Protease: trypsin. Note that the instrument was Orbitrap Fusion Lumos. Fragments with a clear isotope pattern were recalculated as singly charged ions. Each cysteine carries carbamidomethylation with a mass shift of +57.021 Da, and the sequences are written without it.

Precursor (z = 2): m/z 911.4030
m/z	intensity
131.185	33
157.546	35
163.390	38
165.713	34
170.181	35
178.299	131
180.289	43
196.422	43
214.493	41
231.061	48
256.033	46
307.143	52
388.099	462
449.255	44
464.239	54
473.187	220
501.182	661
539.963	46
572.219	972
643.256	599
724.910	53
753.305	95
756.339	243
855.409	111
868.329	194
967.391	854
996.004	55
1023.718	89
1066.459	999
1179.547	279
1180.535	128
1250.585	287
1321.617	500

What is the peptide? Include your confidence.
(+42.01)-DDDIAALVVDNGSGMCK (99%)

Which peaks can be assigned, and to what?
[(307.143, "y2"), (753.305, "y7"), (868.329, "y8"), (967.391, "y9"), (1066.459, "y10"), (1179.547, "y11"), (1250.585, "y12"), (1321.617, "y13"), (388.099, "b3"), (501.182, "b4"), (572.219, "b5"), (643.256, "b6"), (756.339, "b7"), (855.409, "b8"), (473.187, "a4"), (231.061, "internal DD")]